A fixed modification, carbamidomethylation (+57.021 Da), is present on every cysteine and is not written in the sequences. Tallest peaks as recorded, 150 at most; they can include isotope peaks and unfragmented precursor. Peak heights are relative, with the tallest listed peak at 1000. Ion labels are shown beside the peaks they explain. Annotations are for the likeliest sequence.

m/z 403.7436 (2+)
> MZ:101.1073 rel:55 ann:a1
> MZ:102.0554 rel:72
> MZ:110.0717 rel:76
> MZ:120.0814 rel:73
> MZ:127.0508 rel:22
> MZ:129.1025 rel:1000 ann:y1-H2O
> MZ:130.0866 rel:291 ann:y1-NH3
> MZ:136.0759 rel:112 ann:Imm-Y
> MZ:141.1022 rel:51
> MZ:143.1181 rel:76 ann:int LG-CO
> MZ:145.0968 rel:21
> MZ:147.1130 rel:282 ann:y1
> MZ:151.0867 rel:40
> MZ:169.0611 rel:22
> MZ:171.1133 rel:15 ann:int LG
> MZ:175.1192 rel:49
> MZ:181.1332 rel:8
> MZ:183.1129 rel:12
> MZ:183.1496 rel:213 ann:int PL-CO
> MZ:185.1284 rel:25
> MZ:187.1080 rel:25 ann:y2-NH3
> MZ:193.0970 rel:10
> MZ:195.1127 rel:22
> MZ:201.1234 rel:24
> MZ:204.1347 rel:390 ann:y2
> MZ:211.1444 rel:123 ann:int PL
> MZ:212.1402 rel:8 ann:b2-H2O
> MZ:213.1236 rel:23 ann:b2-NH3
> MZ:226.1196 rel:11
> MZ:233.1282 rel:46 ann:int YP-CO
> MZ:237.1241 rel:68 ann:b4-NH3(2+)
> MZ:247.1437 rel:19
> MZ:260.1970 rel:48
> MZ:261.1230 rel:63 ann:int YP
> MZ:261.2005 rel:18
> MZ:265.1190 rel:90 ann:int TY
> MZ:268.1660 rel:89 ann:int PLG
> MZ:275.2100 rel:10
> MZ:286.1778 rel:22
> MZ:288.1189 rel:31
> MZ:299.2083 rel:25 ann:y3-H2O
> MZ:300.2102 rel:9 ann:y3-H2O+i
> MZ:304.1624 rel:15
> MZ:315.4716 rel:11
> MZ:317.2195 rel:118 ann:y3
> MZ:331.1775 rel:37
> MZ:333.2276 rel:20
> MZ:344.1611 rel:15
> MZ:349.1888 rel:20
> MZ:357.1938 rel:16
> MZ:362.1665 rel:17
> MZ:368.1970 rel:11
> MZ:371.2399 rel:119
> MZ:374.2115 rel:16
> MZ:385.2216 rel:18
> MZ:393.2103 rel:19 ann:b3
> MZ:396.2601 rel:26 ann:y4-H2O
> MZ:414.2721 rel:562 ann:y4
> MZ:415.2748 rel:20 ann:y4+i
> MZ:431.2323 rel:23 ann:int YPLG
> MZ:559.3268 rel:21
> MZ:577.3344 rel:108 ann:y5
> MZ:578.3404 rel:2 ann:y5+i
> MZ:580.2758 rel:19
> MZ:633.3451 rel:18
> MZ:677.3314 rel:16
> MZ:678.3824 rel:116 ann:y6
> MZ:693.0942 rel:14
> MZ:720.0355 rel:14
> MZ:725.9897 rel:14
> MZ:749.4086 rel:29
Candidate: KTYPLGK
Est. probability: 99%
Intensity explained: 78%
Bond coverage: 6 of 6
Order not shown by the fragments: none

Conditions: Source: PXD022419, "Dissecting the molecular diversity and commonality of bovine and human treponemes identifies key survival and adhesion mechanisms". Conditions of this sample: material: cell pellet. Proteolysis was carried out with trypsin. What were the spectra measured on? Q Exactive.